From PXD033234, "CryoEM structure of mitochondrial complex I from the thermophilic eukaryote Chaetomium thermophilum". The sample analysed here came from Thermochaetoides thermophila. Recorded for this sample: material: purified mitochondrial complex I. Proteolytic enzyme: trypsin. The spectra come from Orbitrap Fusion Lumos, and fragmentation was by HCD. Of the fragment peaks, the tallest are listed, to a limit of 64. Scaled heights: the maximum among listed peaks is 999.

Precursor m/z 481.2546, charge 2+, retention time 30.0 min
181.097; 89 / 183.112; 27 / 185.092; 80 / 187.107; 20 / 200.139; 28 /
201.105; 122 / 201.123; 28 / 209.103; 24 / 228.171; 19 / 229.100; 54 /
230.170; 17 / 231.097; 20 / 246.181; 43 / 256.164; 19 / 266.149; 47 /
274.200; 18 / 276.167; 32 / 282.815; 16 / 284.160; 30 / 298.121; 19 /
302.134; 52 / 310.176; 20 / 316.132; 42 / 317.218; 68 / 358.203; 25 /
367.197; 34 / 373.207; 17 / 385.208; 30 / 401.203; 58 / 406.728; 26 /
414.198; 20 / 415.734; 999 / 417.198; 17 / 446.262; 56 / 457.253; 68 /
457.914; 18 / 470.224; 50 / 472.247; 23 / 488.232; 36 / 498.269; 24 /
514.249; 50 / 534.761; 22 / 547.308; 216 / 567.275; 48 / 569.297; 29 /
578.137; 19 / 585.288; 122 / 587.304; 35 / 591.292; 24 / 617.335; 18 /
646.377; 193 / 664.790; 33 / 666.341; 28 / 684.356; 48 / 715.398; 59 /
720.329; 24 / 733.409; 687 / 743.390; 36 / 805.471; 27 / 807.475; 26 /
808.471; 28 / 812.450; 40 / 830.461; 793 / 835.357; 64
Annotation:
| m/z | ion |
|---|---|
| 246.18 | y2 |
| 317.22 | y3 |
| 446.26 | y4 |
| 547.31 | y5 |
| 646.38 | y6 |
| 733.41 | y7 |
| 830.46 | y8 |
| 415.73 | y8²⁺ |
| 229.10 | b2 |
| 316.13 | b3 |
| 228.17 | y2-H2O |
| 715.40 | y7-H2O |
| 358.20 | y7-H2O²⁺ |
| 812.45 | y8-H2O |
| 406.73 | y8-H2O²⁺ |
| 298.12 | b3-H2O |
| 201.11 | a2 |
| 472.25 | precursor-H2O²⁺ |
| 183.11 | int. VT-H2O |
| 185.09 | int. PS |
| 187.11 | int. SV |
| 201.12 | int. VT |
| 231.10 | int. TE |
| 266.15 | int. PSV-H2O |
| 284.16 | int. PSV |
| 302.13 | int. TEA |
| 385.21 | int. PSVT |
| 401.20 | int. VTEA |
| 417.20 | int. SVTE |
| 514.25 | int. PSVTE |
| 585.29 | int. PSVTEA |
Possible sequences:
1. MPSVTEAVK - very strong
Calculated mass: 960.4950 Da
Share of listed intensity explained: 80%
Protein match: Mitochondrial intermembrane space import and assembly protein 40 (CTHT_0064920, G0SG38)
Neutral mass: 960.495 Da
Stretches of unproven order: V8-K9